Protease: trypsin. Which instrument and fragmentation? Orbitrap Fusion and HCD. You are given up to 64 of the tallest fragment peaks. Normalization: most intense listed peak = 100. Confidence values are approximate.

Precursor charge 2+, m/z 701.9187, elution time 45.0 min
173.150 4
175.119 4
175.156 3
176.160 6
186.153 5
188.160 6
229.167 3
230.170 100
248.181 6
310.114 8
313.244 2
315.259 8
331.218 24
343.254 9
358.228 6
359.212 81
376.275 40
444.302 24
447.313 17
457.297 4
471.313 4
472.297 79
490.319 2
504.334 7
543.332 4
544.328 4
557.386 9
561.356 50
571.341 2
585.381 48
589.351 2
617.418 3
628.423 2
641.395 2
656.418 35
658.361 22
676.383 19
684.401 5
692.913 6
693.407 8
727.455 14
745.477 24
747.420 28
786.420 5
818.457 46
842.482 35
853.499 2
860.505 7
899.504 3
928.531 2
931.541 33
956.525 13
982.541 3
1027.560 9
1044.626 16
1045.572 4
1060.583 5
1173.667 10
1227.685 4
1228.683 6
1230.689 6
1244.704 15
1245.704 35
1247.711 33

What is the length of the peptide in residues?
Residues: 9.

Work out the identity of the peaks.
376.28 y1 +K[TMT6plex] | 447.31 y2 +A | 561.36 y3 +N | 676.38 y4 +D | 747.42 y5 +A | 818.46 y6 +A | 931.54 y7 +I | 1044.63 y8 +I | 359.21 b1 +[TMT6plex]-E | 472.30 b2 +I | 585.38 b3 +I | 656.42 b4 +A | 727.46 b5 +A | 842.48 b6 +D | 956.53 b7 +N | 1027.56 b8 +A | 544.33 y3-NH3 | 331.22 a1 | 444.30 a2 | 557.39 a3 | 628.42 a4 | 928.53 a7 | 692.91 p-H2O²⁺ | 693.41 p-NH3²⁺ | 230.17 tag ion

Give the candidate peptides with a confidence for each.
[TMT6plex]-EIIAADNAK[TMT6plex] [99%]

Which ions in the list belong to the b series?
b1, b2, b3, b4, b5, b6, b7 and b8.